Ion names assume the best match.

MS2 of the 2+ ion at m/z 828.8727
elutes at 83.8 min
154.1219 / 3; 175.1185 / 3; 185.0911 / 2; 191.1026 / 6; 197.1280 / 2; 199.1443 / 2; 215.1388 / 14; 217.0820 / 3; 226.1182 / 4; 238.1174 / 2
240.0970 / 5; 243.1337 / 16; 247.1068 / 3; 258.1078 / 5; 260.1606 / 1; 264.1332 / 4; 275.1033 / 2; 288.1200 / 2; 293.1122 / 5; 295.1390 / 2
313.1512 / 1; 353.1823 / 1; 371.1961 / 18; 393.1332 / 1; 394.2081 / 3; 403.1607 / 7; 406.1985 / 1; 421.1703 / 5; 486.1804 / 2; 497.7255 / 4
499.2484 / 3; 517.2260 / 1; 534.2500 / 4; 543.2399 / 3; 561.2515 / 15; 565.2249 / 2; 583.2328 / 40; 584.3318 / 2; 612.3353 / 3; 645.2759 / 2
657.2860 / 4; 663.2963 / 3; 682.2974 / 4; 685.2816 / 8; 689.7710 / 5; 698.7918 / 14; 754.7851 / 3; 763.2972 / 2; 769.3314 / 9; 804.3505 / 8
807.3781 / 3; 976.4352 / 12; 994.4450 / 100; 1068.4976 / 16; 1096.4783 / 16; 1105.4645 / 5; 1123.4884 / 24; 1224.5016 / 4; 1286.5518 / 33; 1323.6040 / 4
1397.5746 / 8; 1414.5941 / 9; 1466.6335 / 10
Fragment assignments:
191.10	y2
486.18	y5
583.23	y6
682.30	y7
769.33	y8
994.45	y10
1123.49	y11
1286.55	y12
1414.59	y13
243.13	b2
371.20	b3
534.25	b4
663.30	b5
1466.63	b13
565.22	y6-H2O
976.44	y10-H2O
1105.46	y11-H2O
1397.57	y13-NH3
353.18	b3-H2O
517.23	b4-NH3
215.14	a2
185.09	PS internal
197.13	VP internal
226.12	PQ internal
240.10	EQ-H2O internal
258.11	EQ internal
275.10	YE-H2O internal
293.11	YE internal
295.14	PQS-H2O internal
313.15	PQS internal
403.16	EQY-H2O internal
421.17	EQY internal
ID: LEQYEPQSVPSADTA plus a sodium ion in place of a proton (+21.982 Da), site not determined, 0.90

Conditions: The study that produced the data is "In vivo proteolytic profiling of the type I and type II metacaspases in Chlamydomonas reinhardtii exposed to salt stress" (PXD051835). The sample comes from Chlamydomonas reinhardtii. The sample was digested using trypsin. Acquired on Q Exactive HF.